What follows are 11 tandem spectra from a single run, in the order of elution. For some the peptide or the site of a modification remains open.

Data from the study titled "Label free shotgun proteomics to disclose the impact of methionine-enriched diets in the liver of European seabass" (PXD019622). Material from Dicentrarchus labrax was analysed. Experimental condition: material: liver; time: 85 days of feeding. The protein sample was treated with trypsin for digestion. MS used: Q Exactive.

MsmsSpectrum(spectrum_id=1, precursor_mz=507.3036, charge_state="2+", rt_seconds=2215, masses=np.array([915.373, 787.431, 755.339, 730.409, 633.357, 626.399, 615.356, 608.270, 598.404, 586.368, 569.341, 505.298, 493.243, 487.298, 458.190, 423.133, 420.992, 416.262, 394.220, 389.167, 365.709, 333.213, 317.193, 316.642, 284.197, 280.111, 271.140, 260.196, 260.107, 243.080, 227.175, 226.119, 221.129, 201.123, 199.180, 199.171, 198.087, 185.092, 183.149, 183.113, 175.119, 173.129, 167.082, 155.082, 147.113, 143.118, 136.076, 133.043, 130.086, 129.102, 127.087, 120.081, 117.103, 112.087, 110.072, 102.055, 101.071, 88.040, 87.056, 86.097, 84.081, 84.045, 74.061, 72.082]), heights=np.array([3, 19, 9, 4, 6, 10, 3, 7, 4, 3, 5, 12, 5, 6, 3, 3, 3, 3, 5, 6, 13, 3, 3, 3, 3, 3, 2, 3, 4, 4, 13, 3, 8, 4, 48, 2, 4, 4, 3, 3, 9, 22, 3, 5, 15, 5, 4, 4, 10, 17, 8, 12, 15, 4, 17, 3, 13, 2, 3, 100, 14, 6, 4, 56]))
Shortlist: unassigned
Precursor neutral mass: 1012.593 Da

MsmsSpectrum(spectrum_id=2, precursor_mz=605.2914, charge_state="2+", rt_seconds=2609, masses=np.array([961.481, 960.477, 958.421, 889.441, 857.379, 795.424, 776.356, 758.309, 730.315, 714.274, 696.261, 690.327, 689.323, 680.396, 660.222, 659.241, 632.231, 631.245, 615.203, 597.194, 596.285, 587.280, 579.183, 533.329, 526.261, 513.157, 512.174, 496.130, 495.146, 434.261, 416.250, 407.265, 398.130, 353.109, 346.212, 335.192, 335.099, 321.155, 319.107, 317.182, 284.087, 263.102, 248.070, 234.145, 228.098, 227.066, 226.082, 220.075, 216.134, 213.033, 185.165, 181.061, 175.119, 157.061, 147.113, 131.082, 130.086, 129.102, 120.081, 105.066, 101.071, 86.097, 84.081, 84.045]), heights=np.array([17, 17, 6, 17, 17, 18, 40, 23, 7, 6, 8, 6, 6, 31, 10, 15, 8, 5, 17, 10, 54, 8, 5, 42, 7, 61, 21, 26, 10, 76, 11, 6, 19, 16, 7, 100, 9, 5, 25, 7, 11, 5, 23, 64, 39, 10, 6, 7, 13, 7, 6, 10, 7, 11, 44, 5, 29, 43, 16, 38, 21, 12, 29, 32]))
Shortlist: not identified
Precursor neutral mass: 1208.568 Da

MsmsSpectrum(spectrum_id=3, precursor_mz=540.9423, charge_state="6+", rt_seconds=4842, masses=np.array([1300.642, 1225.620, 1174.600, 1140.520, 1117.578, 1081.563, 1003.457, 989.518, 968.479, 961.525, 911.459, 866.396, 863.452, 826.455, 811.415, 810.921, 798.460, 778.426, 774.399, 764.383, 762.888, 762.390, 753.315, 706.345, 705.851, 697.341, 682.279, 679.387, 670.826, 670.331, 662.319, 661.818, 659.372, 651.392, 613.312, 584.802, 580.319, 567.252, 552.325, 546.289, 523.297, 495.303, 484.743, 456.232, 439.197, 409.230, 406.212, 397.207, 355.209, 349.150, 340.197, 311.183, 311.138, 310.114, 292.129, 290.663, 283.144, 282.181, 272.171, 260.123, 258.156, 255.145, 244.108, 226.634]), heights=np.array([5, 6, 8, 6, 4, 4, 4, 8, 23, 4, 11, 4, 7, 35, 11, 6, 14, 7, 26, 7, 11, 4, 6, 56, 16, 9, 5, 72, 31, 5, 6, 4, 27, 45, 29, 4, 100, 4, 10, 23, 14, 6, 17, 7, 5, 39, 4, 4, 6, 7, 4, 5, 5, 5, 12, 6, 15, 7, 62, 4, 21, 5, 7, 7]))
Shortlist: no reliable match
Precursor neutral mass: 3239.610 Da

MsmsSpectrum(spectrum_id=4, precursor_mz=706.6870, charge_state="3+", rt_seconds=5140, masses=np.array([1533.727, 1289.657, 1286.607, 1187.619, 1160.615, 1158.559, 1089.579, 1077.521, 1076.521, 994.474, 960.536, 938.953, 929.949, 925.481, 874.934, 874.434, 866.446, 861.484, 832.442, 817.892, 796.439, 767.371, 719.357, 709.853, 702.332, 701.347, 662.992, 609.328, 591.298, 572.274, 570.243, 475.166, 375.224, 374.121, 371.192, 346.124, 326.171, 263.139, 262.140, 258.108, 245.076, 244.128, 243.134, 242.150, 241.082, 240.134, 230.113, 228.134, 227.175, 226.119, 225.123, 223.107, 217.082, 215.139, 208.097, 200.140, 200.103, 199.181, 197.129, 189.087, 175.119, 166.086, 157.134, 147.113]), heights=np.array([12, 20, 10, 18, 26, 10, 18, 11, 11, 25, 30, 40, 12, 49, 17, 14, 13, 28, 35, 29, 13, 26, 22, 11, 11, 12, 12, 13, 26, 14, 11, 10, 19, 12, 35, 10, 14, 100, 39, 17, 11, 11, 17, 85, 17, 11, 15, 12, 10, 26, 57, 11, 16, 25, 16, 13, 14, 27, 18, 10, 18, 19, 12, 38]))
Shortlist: no peptide assigned
Precursor neutral mass: 2117.039 Da

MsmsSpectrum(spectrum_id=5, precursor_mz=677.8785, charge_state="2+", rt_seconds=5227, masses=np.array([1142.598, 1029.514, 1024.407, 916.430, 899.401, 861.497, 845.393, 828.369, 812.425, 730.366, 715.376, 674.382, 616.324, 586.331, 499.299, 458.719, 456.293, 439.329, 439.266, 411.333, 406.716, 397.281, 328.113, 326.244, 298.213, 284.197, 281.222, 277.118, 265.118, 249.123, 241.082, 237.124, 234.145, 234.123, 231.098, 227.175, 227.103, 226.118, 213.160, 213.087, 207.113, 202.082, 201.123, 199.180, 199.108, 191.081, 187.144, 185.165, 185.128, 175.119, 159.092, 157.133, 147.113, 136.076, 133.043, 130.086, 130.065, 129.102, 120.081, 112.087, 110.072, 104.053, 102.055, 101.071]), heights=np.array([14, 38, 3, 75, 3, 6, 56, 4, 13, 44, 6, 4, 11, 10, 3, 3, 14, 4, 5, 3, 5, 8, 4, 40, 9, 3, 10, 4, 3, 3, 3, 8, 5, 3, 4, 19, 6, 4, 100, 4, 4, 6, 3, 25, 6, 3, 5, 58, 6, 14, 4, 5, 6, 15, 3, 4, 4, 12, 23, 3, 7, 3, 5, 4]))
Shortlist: unassigned
Precursor neutral mass: 1353.742 Da

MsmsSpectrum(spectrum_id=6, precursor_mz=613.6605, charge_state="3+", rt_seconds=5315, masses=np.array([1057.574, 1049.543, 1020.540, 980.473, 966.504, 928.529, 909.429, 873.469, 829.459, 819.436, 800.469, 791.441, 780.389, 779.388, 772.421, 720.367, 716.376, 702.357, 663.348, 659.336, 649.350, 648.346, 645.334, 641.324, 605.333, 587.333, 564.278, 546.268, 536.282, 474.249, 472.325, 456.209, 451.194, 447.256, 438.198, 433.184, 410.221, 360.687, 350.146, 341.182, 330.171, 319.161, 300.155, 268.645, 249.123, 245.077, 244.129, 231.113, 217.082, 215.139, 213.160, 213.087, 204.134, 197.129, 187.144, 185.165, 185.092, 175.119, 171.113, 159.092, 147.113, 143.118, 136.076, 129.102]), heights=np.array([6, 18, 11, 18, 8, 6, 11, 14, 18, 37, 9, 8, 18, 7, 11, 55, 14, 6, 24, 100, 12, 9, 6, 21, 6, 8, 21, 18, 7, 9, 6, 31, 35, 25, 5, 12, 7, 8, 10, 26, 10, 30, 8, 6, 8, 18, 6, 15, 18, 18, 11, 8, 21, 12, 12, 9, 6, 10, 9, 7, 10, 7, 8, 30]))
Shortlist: unidentified
Precursor neutral mass: 1837.960 Da

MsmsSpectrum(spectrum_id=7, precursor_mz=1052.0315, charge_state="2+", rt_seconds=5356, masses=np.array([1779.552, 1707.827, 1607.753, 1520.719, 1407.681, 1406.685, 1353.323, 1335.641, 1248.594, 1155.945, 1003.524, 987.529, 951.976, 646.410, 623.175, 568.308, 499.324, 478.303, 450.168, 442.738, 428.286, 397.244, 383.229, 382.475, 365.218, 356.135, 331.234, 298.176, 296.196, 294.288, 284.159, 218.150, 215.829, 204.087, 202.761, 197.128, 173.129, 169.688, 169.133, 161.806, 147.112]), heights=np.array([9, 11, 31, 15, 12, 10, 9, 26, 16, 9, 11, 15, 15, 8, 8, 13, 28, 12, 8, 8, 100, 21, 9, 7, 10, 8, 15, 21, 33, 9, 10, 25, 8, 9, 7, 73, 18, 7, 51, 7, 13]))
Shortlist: unknown
Precursor neutral mass: 2102.048 Da

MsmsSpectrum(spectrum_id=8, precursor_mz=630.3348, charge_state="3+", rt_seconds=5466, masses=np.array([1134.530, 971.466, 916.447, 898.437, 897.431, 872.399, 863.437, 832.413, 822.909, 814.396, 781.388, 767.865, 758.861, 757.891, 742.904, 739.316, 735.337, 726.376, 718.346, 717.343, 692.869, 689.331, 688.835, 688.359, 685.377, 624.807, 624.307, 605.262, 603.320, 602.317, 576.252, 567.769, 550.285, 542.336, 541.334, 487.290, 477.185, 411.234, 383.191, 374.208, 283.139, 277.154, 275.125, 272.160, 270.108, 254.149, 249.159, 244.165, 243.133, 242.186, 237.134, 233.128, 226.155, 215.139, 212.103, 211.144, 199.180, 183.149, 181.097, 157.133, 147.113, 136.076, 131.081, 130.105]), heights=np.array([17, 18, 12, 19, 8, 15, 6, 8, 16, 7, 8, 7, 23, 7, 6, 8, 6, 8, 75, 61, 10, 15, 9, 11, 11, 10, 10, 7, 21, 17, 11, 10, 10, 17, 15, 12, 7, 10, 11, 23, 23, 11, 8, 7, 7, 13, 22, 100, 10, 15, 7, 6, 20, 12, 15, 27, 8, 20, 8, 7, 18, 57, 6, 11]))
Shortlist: not identified
Precursor neutral mass: 1887.983 Da

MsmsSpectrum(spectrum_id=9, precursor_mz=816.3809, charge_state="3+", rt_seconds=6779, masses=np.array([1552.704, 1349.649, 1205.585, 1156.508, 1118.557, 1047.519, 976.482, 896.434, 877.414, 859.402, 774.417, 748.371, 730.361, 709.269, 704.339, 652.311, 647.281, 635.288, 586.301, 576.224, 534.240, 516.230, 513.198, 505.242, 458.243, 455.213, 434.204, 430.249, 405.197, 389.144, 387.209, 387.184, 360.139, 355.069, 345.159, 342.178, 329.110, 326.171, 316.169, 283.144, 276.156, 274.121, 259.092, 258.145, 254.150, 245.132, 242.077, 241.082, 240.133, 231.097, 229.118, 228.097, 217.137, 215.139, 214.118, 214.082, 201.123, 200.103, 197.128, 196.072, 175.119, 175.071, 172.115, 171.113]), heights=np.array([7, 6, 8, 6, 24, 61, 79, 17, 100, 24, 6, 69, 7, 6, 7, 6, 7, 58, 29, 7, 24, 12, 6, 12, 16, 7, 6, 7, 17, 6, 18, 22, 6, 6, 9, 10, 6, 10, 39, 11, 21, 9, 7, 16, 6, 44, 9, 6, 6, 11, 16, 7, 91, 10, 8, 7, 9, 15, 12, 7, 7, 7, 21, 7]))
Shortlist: none found
Precursor neutral mass: 2446.121 Da

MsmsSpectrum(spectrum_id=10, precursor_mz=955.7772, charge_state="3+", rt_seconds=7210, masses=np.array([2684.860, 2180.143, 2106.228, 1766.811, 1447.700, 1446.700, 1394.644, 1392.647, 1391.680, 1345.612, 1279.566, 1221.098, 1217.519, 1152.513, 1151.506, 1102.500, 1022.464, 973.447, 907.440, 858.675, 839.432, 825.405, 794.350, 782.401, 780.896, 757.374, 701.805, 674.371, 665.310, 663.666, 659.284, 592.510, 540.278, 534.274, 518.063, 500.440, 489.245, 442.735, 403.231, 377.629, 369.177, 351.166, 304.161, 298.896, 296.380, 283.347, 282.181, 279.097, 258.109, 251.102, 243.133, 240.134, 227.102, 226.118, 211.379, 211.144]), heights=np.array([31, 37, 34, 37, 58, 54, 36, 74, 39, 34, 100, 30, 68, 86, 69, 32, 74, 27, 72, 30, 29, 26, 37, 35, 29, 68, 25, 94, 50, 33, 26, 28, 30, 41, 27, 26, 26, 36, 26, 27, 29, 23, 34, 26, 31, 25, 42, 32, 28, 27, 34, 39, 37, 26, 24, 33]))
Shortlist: unidentified
Precursor neutral mass: 2864.310 Da

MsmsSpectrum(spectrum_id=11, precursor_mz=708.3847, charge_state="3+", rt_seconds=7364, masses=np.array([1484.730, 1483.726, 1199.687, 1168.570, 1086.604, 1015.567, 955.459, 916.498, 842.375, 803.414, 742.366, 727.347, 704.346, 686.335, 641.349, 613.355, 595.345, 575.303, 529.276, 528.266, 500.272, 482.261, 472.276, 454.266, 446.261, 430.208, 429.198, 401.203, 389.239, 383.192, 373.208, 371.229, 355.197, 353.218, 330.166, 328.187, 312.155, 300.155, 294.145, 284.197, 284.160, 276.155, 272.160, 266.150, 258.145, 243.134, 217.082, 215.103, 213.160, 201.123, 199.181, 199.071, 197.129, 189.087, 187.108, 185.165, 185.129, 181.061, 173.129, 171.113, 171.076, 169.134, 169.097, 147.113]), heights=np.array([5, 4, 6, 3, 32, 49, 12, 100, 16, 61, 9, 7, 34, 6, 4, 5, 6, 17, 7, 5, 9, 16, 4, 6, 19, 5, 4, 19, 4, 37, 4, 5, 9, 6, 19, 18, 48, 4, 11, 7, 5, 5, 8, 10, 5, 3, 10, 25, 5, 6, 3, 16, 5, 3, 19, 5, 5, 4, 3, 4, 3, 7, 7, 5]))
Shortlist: no peptide assigned
Precursor neutral mass: 2122.132 Da